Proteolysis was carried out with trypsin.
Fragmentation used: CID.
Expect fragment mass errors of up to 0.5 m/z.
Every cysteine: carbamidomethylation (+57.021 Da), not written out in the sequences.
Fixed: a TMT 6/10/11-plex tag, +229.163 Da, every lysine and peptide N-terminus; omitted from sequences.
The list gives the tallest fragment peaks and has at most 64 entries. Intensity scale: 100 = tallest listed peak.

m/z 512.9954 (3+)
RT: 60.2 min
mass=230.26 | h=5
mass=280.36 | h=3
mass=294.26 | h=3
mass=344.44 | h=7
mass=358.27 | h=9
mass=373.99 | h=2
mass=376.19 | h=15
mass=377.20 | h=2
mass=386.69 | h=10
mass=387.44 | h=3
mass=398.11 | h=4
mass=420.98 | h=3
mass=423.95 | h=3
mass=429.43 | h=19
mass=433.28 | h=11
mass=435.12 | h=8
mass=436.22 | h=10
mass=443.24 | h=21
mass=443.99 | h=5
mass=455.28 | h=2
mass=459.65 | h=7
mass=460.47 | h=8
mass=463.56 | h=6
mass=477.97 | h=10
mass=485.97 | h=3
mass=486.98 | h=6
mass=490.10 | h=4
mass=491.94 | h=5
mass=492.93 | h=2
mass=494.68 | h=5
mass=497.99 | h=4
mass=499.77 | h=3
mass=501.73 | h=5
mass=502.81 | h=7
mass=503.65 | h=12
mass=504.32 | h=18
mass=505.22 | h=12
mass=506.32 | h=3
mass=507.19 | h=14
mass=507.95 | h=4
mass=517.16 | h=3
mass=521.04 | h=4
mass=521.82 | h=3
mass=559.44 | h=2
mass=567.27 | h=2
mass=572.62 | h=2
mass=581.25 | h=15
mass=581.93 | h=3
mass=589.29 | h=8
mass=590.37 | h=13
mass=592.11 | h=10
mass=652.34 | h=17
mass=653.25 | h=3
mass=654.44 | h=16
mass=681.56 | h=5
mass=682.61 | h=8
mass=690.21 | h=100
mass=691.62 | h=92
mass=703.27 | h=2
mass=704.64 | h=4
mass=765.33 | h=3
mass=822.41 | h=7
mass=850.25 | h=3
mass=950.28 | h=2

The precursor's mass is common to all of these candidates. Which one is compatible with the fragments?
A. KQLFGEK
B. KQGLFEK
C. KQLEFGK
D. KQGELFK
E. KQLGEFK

Answer: B
Matching the b and y ions to the spectrum gives 8 for A, 12 for B, 7 for C, 9 for D and 9 for E.

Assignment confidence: very high, 99%
Annotated peaks:
  358.27 b2^2 or y1-H2O
  376.19 y1
  377.20 y1 13C
  386.69 b3^2
  443.24 b4^2
  507.19 prec-H2O^3
  559.44 a1
  581.25 b6^2
  652.34 y3
  653.25 y3 13C
  765.33 y4
  822.41 y5